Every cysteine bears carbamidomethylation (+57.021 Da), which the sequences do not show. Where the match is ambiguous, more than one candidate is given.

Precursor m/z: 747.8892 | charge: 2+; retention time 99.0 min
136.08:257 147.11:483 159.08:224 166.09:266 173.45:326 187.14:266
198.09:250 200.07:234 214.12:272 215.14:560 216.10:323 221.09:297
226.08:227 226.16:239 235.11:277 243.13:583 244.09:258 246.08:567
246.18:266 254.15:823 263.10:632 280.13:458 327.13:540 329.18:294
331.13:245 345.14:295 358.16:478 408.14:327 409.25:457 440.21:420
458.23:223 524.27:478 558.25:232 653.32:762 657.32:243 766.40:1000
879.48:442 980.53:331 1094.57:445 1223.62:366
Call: GTIENTIIEDYVK, 99%
Modifications: none; Calculated monoisotopic mass: 1493.7613 Da; Precursor error: +1.7 ppm; Share of listed intensity explained: 70%; Bonds covered: 11 of 12; Protein's organism: Fusobacterium nucleatum; Measured neutral mass: 1493.764 Da
Labelled peaks:
- imm Y, 136.08
- y1, 147.11
- b2, 159.08
- internal TI-CO, 187.14
- internal NT-H2O, 198.09
- internal TI, 215.14
- internal NT, 216.10
- internal EN-H2O, 226.08
- internal IE, 243.13
- internal EN, 244.09
- y2, 246.18
- b3-H2O, 254.15
- internal ENT-H2O, 327.13
- internal NTI, 329.18
- internal ENT, 345.14
- internal IED, 358.16
- internal EDY, 408.14
- y3, 409.25
- internal TIEN, 458.23
- y4, 524.27
- y5, 653.32
- y6, 766.40
- y7, 879.48
- y8, 980.53
- y9, 1094.57
- y10, 1223.62

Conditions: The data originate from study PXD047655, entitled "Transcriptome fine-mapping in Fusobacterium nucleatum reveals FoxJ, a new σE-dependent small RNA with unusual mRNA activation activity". The biological source of the sample is Fusobacterium nucleatum subsp. nucleatum ATCC 23726. Sample details: strain: ATCC 23726; material: cells; genome: NZ_CP028109.1. The proteins were cleaved with trypsin. Spectra were acquired by HCD fragmentation; the instrument was Orbitrap Fusion.